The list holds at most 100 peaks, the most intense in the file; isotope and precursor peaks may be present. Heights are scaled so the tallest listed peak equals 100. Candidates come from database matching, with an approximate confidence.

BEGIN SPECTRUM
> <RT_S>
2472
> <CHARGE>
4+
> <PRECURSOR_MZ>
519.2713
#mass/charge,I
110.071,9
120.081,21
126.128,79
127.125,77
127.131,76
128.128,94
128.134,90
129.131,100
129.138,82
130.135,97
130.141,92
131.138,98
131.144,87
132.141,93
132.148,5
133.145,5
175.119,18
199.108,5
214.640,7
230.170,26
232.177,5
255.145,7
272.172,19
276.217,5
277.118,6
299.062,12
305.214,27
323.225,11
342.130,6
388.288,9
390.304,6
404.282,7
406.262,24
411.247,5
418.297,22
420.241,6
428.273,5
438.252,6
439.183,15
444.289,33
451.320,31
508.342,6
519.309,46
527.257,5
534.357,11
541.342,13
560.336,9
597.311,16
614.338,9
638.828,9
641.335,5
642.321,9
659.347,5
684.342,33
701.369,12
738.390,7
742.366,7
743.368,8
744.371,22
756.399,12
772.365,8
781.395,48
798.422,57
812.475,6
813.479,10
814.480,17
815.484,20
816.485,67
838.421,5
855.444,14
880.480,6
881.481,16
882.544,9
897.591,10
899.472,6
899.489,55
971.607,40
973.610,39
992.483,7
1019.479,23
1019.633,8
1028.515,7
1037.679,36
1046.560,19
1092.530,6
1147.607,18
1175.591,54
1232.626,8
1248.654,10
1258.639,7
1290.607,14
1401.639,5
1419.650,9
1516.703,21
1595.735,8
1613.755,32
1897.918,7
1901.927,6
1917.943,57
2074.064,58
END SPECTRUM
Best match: (tmtpro)-RPPEDFETPSGERPR (0.99)
Modified residues: a TMTpro tag on the N-terminus; Elemental formula: C83[13C]7H141N25[15N]2O29; Monoisotopic mass: 2073.0564 Da; Mass error: -0.2 ppm
Identified fragments: tag reporter = 129.131; tag reporter = 131.138; tag reporter = 130.135; tag reporter = 128.128; tag reporter = 132.141; tag reporter = 130.141; tag reporter = 128.134; tag reporter = 131.144; tag reporter = 129.138; tag reporter = 126.128; tag reporter = 127.125; tag reporter = 127.131; prec = 2074.064; y7 = 798.422; b5 = 899.489; b7 = 1175.591; y7-NH3 = 781.395; y6-NH3 = 684.342; y14 = 1613.755; tag ion = 305.214; imm(F) = 120.081; y13 = 1516.703; y2 = 272.172; b6 = 1046.560; y1 = 175.119; a7 = 1147.607; b5-H2O = 881.481; y5-NH3 = 597.311; internal PPED = 439.183; y11 = 1290.607; b2-NH3 = 541.342; y6 = 701.369; y12 = 1419.650; b8++ = 638.828; y5 = 614.338; y14-H2O = 1595.735; y9 = 1028.515; y2-NH3 = 255.145; b8-H2O = 1258.639; y3++ = 214.640; internal PED = 342.130; y8 = 899.472; tag reporter = 133.145; y3 = 428.273; y3-NH3 = 411.247; y12-H2O = 1401.639; internal PSGER = 527.257; tag reporter = 132.148

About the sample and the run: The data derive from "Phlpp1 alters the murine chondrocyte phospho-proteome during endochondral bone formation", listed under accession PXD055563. organism=Mus musculus. The sample: material: chondrocytes; extract: total protein (unenriched); fraction: 01. Digestion protease: trypsin. Tandem mass spectra were obtained on Orbitrap Fusion Lumos.